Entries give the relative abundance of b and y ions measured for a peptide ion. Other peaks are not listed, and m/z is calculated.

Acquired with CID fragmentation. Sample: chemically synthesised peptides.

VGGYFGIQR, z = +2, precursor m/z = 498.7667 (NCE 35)
{157.0972, 7} b2
{175.1190, 16} y1
{214.1186, 7} b3
{303.1775, 22} y2
{310.6794, 6} y5(2+)
{377.1819, 26} b4
{392.2110, 6} y6(2+)
{416.2616, 12} y3
{420.7218, 20} y7(2+)
{449.2325, 15} y8(2+)
{473.2831, 81} y4
{524.2504, 20} b5
{581.2719, 6} b6
{620.3515, 100} y5
{694.3559, 12} b7
{783.4148, 9} y6
{822.4145, 9} b8
{840.4363, 33} y7
{897.4577, 26} y8

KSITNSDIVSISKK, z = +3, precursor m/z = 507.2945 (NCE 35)
{147.1128, 1} y1
{215.6366, 4} b4(2+)
{216.1343, 3} b2
{281.6816, 3} y5(2+)
{329.2183, 1} b3
{331.2158, 7} y6(2+)
{362.2398, 7} y3
{373.6876, 2} b7(2+)
{387.7578, 9} y7(2+)
{430.2660, 3} b4
{445.2713, 3} y8(2+)
{475.3239, 7} y4
{479.7638, 5} b9(2+)
{488.7873, 100} y9(2+)
{523.2798, 1} b10(2+)
{544.3090, 3} b5
{545.8088, 2} y10(2+)
{562.3559, 37} y5
{596.3326, 15} y11(2+)
{623.3379, 1} b12(2+)
{631.3409, 2} b6
{652.8746, 1} y12(2+)
{661.4243, 19} y6
{687.3854, 4} b13(2+)
{696.3907, 2} y13(2+)
{746.3679, 17} b7
{774.5084, 2} y7
{859.4520, 16} b8
{958.5204, 1} b9

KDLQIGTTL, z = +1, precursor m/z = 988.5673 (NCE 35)
{357.2133, 23} b3
{391.2187, 4} y4
{485.2718, 14} b4
{504.3028, 7} y5
{598.3559, 80} b5
{632.3614, 7} y6
{655.3774, 14} b6
{745.4454, 13} y7
{756.4250, 47} b7
{857.4727, 100} b8
{860.4724, 2} y8

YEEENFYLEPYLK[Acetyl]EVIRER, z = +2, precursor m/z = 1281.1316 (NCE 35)
{422.1558, 2} b3
{460.2627, 1} y3
{551.1984, 2} b4
{573.3467, 1} y4
{665.2413, 4} b5
{672.4152, 41} y5
{737.4066, 5} y11(2+)
{793.9487, 10} y12(2+)
{801.4577, 4} y6
{812.3098, 5} b6
{875.4803, 13} y13(2+)
{949.0145, 20} y14(2+)
{971.5632, 5} y7
{975.3730, 3} b7
{1006.0360, 33} y15(2+)
{1070.5573, 26} y16(2+)
{1084.6473, 4} y8
{1088.4572, 4} b8
{1135.0786, 100} y17(2+)
{1199.5999, 4} y18(2+)
{1217.4998, 8} b9
{1247.7107, 1} y9
{1344.7634, 79} y10
{1473.8060, 6} y11
{1586.8900, 5} y12
{1749.9534, 2} y13
{1889.8480, 1} b14

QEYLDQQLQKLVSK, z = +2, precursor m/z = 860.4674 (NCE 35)
{333.2133, 12} y3
{421.1718, 12} b3
{446.2973, 24} y4
{536.3297, 47} y9(2+)
{574.3923, 29} y5
{593.8431, 18} y10(2+)
{637.8224, 12} b10(2+)
{649.2828, 29} b5
{650.3852, 12} y11(2+)
{694.3644, 18} b11(2+)
{702.4509, 24} y6
{731.9169, 100} y12(2+)
{743.8986, 6} b12(2+)
{787.4147, 24} b13(2+)
{796.4381, 24} y13(2+)
{815.5349, 35} y7
{905.4000, 6} b7
{943.5935, 18} y8
{1018.4840, 12} b8
{1071.6521, 82} y9
{1146.5426, 24} b9
{1186.6790, 41} y10
{1299.7631, 24} y11
{1387.7216, 18} b11
{1462.8264, 12} y12
{1486.7900, 47} b12

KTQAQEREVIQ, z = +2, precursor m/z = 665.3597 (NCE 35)
{230.1499, 2} b2
{260.1605, 2} y2
{421.7276, 1} b7(2+)
{429.2456, 1} b4
{486.7591, 8} y8(2+)
{535.7831, 39} b9(2+)
{550.7884, 1} y9(2+)
{557.3042, 3} b5
{592.3251, 100} b10(2+)
{601.3122, 3} y10(2+)
{644.3726, 8} y5
{686.3468, 3} b6
{773.4152, 7} y6
{842.4479, 3} b7
{901.4738, 7} y7
{971.4905, 4} b8
{972.5109, 12} y8
{1070.5588, 10} b9
{1100.5695, 12} y9
{1183.6429, 9} b10
{1201.6172, 19} y10

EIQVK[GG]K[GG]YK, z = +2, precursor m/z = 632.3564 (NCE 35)
{243.1339, 3} b2
{310.1761, 20} y2
{356.7030, 2} b5(2+)
{371.1925, 17} b3
{397.7296, 2} y4(2+)
{447.2638, 11} y5(2+)
{470.2609, 14} b4
{511.2931, 41} y6(2+)
{552.3140, 64} y3
{559.3036, 4} b7(2+)
{567.8351, 14} y7(2+)
{712.3988, 5} b5
{794.4519, 100} y4
{893.5203, 61} y5
{954.5367, 11} b6
{1021.5789, 17} y6
{1117.6000, 18} b7

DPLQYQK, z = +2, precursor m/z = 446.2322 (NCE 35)
{147.1128, 11} y1
{213.0870, 11} b2
{275.1714, 5} y2
{326.1711, 25} b3
{340.1923, 27} y5(2+)
{388.7187, 49} y6(2+)
{438.2347, 100} y3
{454.2296, 12} b4
{566.2933, 53} y4
{617.2930, 13} b5
{679.3774, 34} y5
{745.3515, 24} b6
{776.4301, 1} y6

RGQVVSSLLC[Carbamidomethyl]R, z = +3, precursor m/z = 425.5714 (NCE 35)
{175.1190, 3} y1
{224.6205, 2} y3(2+)
{270.6663, 14} b5(2+)
{314.1823, 6} b6(2+)
{324.6785, 4} y5(2+)
{335.1496, 9} y2
{357.6983, 2} b7(2+)
{368.1945, 12} y6(2+)
{414.2403, 100} b8(2+)
{417.7287, 6} y7(2+)
{441.2568, 11} b4
{448.2337, 45} y3
{470.7823, 15} b9(2+)
{531.2922, 2} y9(2+)
{540.3253, 6} b5
{550.7977, 4} b10(2+)
{561.3177, 5} y4
{627.3573, 2} b6
{648.3497, 3} y5
{714.3893, 3} b7
{735.3818, 12} y6
{827.4734, 1} b8

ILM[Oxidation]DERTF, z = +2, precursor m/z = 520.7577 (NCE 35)
{166.0863, 2} y1
{227.1754, 25} b2
{267.1339, 5} y2
{374.2108, 9} b3
{387.6944, 2} b6(2+)
{407.6736, 35} y6(2+)
{423.2350, 8} y3
{438.2182, 15} b7(2+)
{464.2157, 39} y7(2+)
{489.2378, 28} b4
{552.2776, 12} y4
{618.2803, 3} b5
{667.3046, 41} y5
{774.3815, 8} b6
{814.3400, 100} y6
{875.4291, 7} b7
{927.4241, 8} y7

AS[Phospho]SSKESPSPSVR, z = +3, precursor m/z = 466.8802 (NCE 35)
{175.1190, 3} y1
{229.6397, 41} y4(2+)
{239.0428, 5} b2
{274.1874, 2} y2
{321.6821, 57} y6(2+)
{335.6258, 1} b6(2+)
{361.2194, 11} y3
{365.1981, 10} y7(2+)
{379.1418, 14} b7(2+)
{413.1068, 31} b4
{458.2722, 100} y4
{471.1842, 2} b9(2+)
{493.7669, 4} y9(2+)
{519.7106, 2} b10(2+)
{537.2829, 7} y10(2+)
{541.2018, 1} b5
{545.3042, 16} y5
{563.2266, 4} b11(2+)
{580.7990, 38} y11(2+)
{612.7608, 3} b12(2+)
{642.3569, 19} y6
{664.2981, 5} y12(2+)
{670.2444, 3} b6
{729.3890, 1} y7
{757.2764, 9} b7
{941.3612, 5} b9

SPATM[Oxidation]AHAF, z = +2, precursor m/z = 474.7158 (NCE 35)
{166.0863, 9} y1
{185.0921, 21} b2
{237.1234, 15} y2
{256.1292, 21} b3
{347.1549, 9} y6(2+)
{357.1768, 41} b4
{374.1823, 38} y3
{382.6734, 37} y7(2+)
{392.1763, 70} b8(2+)
{431.1998, 100} y8(2+)
{445.2194, 19} y4
{504.2122, 6} b5
{575.2494, 3} b6
{592.2548, 27} y5
{693.3025, 51} y6
{712.3083, 15} b7
{764.3396, 63} y7
{783.3454, 7} b8

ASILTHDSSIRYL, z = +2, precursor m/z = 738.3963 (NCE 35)
{272.1605, 7} b3
{295.1652, 2} y2
{312.1792, 1} b6(2+)
{369.6927, 2} b7(2+)
{385.2445, 5} b4
{413.2087, 5} b8(2+)
{427.2243, 1} y7(2+)
{451.2664, 24} y3
{486.2922, 9} b5
{495.7538, 39} y8(2+)
{513.2667, 1} b10(2+)
{546.2776, 39} y9(2+)
{564.3504, 13} y4
{591.3173, 60} b11(2+)
{602.8196, 32} y10(2+)
{623.3511, 16} b6
{651.3824, 18} y5
{659.3617, 41} y11(2+)
{672.8489, 93} b12(2+)
{702.8777, 14} y12(2+)
{825.4101, 8} b8
{853.4414, 73} y7
{912.4421, 6} b9
{990.5003, 100} y8
{1025.5262, 7} b10
{1091.5480, 86} y9
{1181.6273, 2} b11
{1204.6321, 18} y10

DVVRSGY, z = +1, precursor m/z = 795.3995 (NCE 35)
{239.1026, 2} y2
{314.1711, 2} b3
{326.1347, 1} y3
{470.2722, 14} b4
{482.2358, 4} y4
{557.3042, 4} b5
{581.3042, 5} y5
{614.3256, 14} b6
{680.3726, 100} y6